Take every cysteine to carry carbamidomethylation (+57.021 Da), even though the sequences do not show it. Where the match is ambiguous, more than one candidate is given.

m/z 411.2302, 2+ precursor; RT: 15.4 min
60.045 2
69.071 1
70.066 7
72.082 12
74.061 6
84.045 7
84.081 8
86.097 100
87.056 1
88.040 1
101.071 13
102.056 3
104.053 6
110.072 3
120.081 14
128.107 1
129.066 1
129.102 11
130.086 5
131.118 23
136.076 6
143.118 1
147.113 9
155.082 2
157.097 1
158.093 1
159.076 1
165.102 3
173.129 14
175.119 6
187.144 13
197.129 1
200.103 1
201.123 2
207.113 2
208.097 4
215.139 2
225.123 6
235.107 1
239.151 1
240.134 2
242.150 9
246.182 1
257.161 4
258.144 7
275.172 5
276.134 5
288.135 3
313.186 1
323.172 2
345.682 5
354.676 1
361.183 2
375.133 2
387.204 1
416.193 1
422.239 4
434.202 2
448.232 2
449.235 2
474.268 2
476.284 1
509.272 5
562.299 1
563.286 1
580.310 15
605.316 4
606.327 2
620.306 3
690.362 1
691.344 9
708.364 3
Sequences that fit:
  LQASFQK - firm
PTMs: none; Molecular formula: C37H60N10O11; Calculated mass: 820.4443 Da; Bond coverage: 6 of 6; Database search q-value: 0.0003; Observed mass: 820.446 Da
Labelled peaks: 60.045 (immonium S), 84.045 (immonium Q-NH3), 84.081 (immonium K-NH3), 86.097 (immonium L/I), 101.071 (immonium Q), 120.081 (immonium F), 129.102 (y(1)-H2O), 130.086 (y(1)-NH3), 147.113 (y(1)), 159.076 (int. AS), 200.103 (int. QA), 207.113 (int. SF-CO), 225.123 (b(2)-NH3), 235.107 (int. SF), 242.150 (b(2)), 257.161 (y(2)-H2O), 258.144 (y(2)-NH3), 275.172 (y(2)), 276.134 (int. FQ), 313.186 (b(3)), 345.682 (y(6)-H2O++), 422.239 (y(3)), 434.202 (int. QASF), 509.272 (y(4)), 562.299 (y(5)-H2O), 563.286 (y(5)-NH3), 580.310 (y(5)), 690.362 (y(6)-H2O), 691.344 (y(6)-NH3), 708.364 (y(6))

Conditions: The sample was digested using trypsin. Fragmentation technique: HCD.